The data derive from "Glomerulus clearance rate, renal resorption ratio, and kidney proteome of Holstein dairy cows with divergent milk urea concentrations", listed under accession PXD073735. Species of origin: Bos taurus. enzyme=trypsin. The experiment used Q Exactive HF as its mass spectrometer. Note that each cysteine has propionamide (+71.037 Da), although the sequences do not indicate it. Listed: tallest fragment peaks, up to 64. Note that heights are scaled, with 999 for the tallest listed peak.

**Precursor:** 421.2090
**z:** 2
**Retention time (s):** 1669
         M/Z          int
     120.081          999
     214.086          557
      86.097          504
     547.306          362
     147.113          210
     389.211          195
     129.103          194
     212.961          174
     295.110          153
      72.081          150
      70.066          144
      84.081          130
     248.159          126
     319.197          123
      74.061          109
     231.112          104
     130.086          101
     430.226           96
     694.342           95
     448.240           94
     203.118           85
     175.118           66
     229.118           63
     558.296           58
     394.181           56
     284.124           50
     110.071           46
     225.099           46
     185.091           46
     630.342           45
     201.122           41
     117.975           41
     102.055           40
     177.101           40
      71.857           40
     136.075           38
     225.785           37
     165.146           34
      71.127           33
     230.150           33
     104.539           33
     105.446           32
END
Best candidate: FM(+15.99)VEATK
Confidence in the match: high, 99%
Modified residues: oxidation on M2; Molecular formula: C37H60N8O12S; Error: -2.0 ppm; Bond coverage: 6 of 6; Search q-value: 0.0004; From protein: Leukocyte elastase inhibitor (SERPINB1, Q1JPB0); Location: 174-180; Organism: Bos taurus; Residues the ladder does not order: none
Fragment assignments:
m/z 147.113: y1
m/z 248.159: y2
m/z 319.197: y3
m/z 448.240: y4
m/z 547.306: y5
m/z 694.342: y6
m/z 295.110: b2
m/z 394.181: b3
m/z 129.103: y1-H2O
m/z 130.086: y1-NH3
m/z 230.150: y2-H2O
m/z 430.226: y4-H2O
m/z 630.342: y6-CH4SO
m/z 231.112: b2-CH4SO
m/z 389.211: parent-CH4SO²⁺
m/z 201.122: int(VE-CO)
m/z 229.118: int(VE)
m/z 72.081: imm. V
m/z 74.061: imm. T
m/z 84.081: imm. K-NH3
m/z 102.055: imm. E
m/z 120.081: imm. F